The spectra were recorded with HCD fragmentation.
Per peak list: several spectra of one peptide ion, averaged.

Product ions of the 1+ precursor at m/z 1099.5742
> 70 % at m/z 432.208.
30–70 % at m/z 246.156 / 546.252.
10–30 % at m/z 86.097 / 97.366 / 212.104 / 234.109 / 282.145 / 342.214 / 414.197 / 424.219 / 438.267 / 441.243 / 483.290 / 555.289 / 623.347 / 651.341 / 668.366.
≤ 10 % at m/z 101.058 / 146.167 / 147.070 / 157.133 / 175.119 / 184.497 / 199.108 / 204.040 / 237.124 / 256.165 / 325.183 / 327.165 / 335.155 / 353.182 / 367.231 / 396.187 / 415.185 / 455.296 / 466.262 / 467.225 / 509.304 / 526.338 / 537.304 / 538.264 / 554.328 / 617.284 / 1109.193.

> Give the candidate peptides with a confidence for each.
AINALANPTTN, 0.99

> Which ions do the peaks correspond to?
234.109,y2
335.155,y3
432.208,y4
546.252,y5
617.284,y6
483.290,b5
554.328,b6
668.366,b7
414.197,y4-H2O
466.262,b5-NH3
537.304,b6-NH3
651.341,b7-NH3
157.133,a2
455.296,a5
526.338,a6
199.108,internal PT
212.104,internal NP
256.165,internal ALA
86.097,immonium L/I

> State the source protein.
Glutamine synthetase (glnA, P0A9C5), residues 308 to 318.

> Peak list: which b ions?
b5, b6 and b7.

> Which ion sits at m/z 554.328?
That peak, m/z 554.328, is b6: the first 6 residues (AINALA), charge 1+.

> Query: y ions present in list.
y2, y3, y4, y5 and y6.